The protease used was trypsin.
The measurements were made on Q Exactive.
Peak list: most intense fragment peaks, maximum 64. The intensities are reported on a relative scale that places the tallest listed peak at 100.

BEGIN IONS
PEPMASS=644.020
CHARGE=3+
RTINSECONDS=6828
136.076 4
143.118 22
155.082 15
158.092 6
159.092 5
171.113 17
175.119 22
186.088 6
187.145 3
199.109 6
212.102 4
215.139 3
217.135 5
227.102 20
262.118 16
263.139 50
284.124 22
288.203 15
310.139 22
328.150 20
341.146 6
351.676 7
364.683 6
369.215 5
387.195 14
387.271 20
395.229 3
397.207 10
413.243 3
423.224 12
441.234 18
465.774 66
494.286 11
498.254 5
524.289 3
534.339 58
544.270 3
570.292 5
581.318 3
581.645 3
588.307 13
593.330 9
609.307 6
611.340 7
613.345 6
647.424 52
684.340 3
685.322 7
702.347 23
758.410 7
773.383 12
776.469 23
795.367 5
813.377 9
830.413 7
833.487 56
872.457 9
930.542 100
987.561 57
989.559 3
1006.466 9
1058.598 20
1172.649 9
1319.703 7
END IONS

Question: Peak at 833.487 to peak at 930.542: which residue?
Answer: Gap of 97.055 observed, consistent with residue mass 97.053 for proline (P).

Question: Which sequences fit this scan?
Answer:
1. VAPETIFNAGPGELFVLR: 0.99

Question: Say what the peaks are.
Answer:
143.12 a2
155.08 GP internal
158.09 y1-17
171.11 b2
175.12 y1
186.09 NA internal
187.15 TI-28 internal
199.11 PE-28 internal
212.10 GPG internal
215.14 TI internal
227.10 PE internal
262.12 FN internal
284.12 PGE internal
288.20 y2
310.14 PET-18 internal
328.15 PET internal
341.15 GPGE internal
369.22 a4
387.27 y3
397.21 b4
441.23 PETI internal
465.77 y8^2
494.29 y9^2
498.25 b5
534.34 y4
588.31 PETIF internal
593.33 b6-18
611.34 b6
647.42 y5
702.35 PETIFN internal
758.41 b7
776.47 y6
833.49 y7
872.46 b8
930.54 y8
987.56 y9
1058.60 y10
1172.65 y11
1319.70 y12

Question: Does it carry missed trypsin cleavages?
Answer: Count: 0.

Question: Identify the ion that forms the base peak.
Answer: m/z 930.542 is identified as y8, representing the last 8 residues (PGELFVLR), charge 1+.

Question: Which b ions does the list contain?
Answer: b2, b4, b5, b6, b7 and b8.